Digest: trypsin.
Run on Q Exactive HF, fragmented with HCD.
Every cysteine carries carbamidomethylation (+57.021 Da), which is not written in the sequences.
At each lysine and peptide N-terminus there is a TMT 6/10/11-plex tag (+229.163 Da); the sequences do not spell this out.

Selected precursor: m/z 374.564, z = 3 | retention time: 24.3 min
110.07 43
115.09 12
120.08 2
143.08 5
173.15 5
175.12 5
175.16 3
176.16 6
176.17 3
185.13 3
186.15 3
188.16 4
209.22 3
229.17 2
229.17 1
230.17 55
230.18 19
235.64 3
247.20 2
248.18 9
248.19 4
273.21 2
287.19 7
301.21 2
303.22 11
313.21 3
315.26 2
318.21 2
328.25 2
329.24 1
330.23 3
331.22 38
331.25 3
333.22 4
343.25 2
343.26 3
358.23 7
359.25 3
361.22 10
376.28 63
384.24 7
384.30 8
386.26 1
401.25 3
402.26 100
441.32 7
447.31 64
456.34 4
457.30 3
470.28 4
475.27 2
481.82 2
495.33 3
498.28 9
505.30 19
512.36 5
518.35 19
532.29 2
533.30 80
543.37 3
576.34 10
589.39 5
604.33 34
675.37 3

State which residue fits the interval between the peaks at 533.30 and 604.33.
Taking the difference yields 71.03, in agreement with alanine (A), residue mass 71.04.

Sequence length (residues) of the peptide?
The peptide is 7 residues long.

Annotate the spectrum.
115.09,internal AA-CO
143.08,internal AA
230.17,cleaved tag
303.22,a1+
331.22,b1+
359.25,y1-NH3+
376.28,y1+
384.24,b2-H2O+
402.26,b2+
447.31,y2+
505.30,a3+
518.35,y3+
533.30,b3+
576.34,a4+
589.39,y4+
604.33,b4+
675.37,b5+

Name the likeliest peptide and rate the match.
{"TAMAAAK": "99%"}